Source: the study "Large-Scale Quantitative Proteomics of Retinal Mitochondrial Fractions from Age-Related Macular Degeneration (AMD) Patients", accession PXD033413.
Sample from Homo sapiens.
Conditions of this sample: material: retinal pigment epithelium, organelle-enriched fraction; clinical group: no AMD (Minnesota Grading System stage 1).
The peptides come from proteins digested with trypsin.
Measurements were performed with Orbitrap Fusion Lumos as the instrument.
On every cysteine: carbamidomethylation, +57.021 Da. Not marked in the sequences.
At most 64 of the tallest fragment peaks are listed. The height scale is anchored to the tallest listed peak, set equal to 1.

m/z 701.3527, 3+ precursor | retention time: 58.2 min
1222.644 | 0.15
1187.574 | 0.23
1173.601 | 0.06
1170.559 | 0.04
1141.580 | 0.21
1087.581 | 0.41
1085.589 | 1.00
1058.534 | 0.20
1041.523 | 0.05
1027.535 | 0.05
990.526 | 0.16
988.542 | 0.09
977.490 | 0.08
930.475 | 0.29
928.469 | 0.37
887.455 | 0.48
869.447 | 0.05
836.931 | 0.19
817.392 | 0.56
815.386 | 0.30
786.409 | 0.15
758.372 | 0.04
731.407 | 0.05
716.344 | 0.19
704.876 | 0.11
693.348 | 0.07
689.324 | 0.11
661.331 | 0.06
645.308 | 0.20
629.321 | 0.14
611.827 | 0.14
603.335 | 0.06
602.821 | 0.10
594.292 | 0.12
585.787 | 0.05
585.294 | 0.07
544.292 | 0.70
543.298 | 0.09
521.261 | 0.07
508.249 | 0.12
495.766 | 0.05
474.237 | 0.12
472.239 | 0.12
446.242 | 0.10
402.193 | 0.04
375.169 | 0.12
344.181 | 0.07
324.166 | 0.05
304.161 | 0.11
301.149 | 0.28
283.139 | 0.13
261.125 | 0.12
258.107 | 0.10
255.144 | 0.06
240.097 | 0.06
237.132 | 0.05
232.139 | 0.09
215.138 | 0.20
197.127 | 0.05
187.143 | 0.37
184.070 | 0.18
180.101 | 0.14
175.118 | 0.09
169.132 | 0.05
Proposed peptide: GSGVT[+27.9949]TYSVHPGTVQSELVR
Certainty: about even, 60%
Alternative assignments: GS[+27.9949]GVTTYSVHPGTVQSELVR - less likely, 15%; GSGVTT[+27.9949]YSVHPGTVQSELVR - less likely, 5%
Same sequence; the site is what is uncertain.
Peak assignments (best match):
175.118 y1
184.070 b3-18
283.139 b4-18
301.149 b4
324.166 SVH internal
543.298 y10(2+)
602.821 y11-18(2+)
611.827 y11(2+)
704.876 y13(2+)
731.407 y6
786.409 y14(2+)
836.931 y15(2+)
988.542 y9
1085.589 y10
1222.644 y11